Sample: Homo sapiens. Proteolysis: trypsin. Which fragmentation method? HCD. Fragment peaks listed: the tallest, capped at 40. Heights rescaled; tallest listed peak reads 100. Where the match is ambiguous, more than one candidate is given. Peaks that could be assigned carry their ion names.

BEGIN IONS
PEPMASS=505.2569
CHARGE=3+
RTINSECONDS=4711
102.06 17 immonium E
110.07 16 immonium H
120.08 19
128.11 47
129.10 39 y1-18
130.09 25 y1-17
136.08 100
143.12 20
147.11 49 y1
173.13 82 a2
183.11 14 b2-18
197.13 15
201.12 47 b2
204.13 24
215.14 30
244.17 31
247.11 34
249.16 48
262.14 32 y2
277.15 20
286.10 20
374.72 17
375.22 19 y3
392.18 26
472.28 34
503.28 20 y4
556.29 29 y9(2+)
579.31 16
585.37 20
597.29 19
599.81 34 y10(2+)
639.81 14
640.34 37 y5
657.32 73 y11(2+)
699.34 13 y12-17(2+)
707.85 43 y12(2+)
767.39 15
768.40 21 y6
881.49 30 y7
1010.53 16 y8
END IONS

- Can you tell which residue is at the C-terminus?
  Residue: lysine (K).

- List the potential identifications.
  VTN[Deamidated]STELQHQLDK (high, 99%)